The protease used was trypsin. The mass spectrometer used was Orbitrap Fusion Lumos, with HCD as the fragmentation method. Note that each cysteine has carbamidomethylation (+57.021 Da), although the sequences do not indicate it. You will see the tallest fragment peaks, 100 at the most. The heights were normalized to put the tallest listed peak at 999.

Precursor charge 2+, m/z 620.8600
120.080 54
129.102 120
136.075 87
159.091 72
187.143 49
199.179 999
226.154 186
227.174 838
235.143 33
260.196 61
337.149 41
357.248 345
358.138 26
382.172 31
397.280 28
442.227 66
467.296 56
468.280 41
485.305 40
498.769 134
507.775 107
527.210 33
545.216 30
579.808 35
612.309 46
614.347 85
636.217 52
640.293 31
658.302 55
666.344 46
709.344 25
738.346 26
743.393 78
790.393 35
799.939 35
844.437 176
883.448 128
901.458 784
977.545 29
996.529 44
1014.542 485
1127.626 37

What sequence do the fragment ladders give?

Precursor m/z 620.8600 at 2+ works out to 1239.705 Da neutral mass.

y-ion series, C-terminus onward, starting at 19.018 (water plus a proton):
y2 260.196: +241.178 = a gap that may be K + L/I (this step gives no order)
y3 357.248: +97.052 = P
y4 485.305: +128.057 = Q
y5 614.347: +129.042 = E
y6 743.393: +129.046 = E
y7 844.437: +101.044 = T
y8 901.458: +57.021 = G
y9 1014.542: +113.084 = L/I
y10 1127.626: +113.084 = L/I
From the final y ion to the full peptide (MH+): 113.09 = L/I

From a start of one proton (1.007), the b ions read from the N-terminal end:
b2 227.174: +226.167 = maybe L/I + L/I
b4 397.280: +170.106 = a gap that may be A + V, or G + L/I (this step gives no order)

So far the sequence reads LLLGTEEQP(241.178 Da), with masses in place of the unread parts. Any L could be I.

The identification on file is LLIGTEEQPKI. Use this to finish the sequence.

Gap 241.178 -> KI (241.179)
Whole peptide: calculated 1239.707 Da, measured 1239.705.

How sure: 99%
Identified fragments:
m/z 260.20: y2
m/z 357.25: y3
m/z 485.31: y4
m/z 614.35: y5
m/z 743.39: y6
m/z 844.44: y7
m/z 901.46: y8
m/z 1014.54: y9
m/z 507.78: y9^2
m/z 1127.63: y10
m/z 227.17: b2
m/z 397.28: b4
m/z 467.30: y4-H2O
m/z 468.28: y4-NH3
m/z 883.45: y8-H2O
m/z 442.23: y8-H2O^2
m/z 996.53: y9-H2O
m/z 498.77: y9-H2O^2
m/z 199.18: a2
m/z 226.15: internal-PK